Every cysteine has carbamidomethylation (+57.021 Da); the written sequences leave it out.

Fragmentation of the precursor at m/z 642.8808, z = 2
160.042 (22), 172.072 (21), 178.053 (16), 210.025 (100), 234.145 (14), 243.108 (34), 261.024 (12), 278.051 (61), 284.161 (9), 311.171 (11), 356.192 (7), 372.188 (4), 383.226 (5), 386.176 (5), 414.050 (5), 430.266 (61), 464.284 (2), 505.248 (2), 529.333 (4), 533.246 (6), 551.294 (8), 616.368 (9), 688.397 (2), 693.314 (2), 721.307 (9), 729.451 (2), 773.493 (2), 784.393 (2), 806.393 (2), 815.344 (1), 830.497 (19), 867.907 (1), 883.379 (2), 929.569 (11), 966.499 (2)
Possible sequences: {"GNALVTLSVPVSK": "confident, 99%"}
Modifications: none
Formula: C57H101N15O18
Share of listed intensity explained: 42%
Bond coverage: 9 of 12
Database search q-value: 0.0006
Interpreted peaks: b2 at 172.072, y2 at 234.145, b3 at 243.108, int. SVP at 284.161, b4 at 356.192, int. SVPV at 383.226, y4 at 430.266, y5 at 529.333, y6 at 616.368, y7 at 729.451, y8 at 830.497, y9 at 929.569

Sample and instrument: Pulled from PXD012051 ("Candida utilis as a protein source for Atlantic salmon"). Source organism: Salmo salar. Atlantic salmon were fed a fishmeal control diet or diets with soybean meal and/or Candida utilis yeast to study distal intestine responses and plasma proteome changes. Plasma from four fish per diet (fishmeal, soybean meal, soybean meal plus 200 g/kg C. utilis, fishmeal plus 200 g/kg C. utilis) was sampled after 30 days of feeding and analysed by label-free proteomics. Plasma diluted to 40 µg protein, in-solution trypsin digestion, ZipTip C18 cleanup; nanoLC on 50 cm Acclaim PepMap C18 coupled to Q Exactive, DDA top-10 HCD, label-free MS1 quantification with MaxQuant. The sample: material: blood plasma. Digest: trypsin. The mass spectrometer used for acquisition was Q Exactive.